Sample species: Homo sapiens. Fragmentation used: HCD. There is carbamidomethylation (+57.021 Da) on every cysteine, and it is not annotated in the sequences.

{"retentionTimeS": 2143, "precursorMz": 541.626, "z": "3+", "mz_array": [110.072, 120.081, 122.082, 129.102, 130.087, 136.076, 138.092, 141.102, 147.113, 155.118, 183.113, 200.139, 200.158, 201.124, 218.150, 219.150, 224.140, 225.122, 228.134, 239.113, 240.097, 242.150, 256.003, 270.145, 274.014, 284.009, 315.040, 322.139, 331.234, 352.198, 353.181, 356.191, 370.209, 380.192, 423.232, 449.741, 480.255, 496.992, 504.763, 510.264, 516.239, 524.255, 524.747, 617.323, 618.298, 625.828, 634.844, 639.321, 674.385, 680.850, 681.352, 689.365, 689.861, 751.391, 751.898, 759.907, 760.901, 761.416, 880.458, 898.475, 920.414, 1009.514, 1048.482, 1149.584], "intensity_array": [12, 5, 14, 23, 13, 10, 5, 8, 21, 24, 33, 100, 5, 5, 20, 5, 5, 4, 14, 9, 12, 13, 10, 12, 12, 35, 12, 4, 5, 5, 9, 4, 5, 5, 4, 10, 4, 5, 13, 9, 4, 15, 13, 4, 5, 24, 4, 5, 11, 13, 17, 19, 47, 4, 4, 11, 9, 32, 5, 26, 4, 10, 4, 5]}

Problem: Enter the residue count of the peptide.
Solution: 14 residues.

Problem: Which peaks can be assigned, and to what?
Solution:
  110.072 imm(H)
  129.102 y1-H2O+
  130.087 y1-NH3+
  147.113 y1+
  200.139 a2+
  201.124 y2-NH3+
  218.150 y2+
  228.134 b2+
  242.150 LQ internal
  331.234 y3+
  356.191 b3+
  370.209 LQQ internal
  423.232 y11+++
  449.741 y8++
  504.763 y9-H2O++
  625.828 y11-NH3++
  674.385 y6+
  689.365 y12-H2O++
  689.861 y12-NH3++
  761.416 y7+
  880.458 y8-H2O+
  898.475 y8+
  1009.514 y9-NH3+

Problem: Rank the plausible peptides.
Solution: NLQQLQHSTNQLAK
Conf.: very high, 99%